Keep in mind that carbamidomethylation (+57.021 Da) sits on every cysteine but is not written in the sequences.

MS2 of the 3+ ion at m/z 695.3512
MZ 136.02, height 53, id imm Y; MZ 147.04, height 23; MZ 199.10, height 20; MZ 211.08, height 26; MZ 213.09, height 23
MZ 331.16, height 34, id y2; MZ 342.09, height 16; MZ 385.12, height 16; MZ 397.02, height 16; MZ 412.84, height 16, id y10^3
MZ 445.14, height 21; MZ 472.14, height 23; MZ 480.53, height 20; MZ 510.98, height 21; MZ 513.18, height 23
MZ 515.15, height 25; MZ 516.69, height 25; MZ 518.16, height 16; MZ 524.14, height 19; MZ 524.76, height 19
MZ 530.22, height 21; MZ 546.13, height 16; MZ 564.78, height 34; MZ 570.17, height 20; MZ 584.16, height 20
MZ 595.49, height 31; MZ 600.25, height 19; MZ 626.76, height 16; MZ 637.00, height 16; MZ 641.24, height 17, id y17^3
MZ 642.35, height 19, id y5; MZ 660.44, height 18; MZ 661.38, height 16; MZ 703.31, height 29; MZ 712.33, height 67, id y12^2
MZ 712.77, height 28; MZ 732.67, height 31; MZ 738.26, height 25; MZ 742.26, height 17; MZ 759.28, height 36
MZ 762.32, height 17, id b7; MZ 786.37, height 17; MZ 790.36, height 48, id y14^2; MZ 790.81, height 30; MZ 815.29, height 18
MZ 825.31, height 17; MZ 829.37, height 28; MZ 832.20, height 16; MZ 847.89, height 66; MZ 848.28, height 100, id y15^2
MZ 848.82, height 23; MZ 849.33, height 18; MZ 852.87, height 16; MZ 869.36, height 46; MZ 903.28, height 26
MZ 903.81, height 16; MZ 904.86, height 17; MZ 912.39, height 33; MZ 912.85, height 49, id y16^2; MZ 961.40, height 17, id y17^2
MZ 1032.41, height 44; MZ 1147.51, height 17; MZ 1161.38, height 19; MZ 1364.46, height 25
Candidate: YPEN[Deamidated]GVTSTELHLPVDRR
P(correct): 0.95
Mods: deamidation on N4; Mass error: -0.8 ppm; Intensity explained: 26%; Bond coverage: 9 of 17; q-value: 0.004; Protein: Cytochrome c oxidase subunit 2 (Tery_0278, Q119R4); Location: 164-181; Species: Trichodesmium erythraeum; Measured neutral mass: 2083.032 Da; Order taken from the database: G5-V6, T9-L13, P14-D16

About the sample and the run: The sample was taken from Trichodesmium erythraeum IMS101. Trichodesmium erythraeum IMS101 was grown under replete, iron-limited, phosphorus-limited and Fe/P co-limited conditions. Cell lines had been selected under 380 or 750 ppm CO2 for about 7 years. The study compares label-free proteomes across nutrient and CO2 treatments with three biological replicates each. Sample conditions: strain: IMS101. Peptides were produced with trypsin as the protease. Tandem mass spectra were obtained on Orbitrap Fusion. Expect fragment mass errors of up to 0.5 m/z.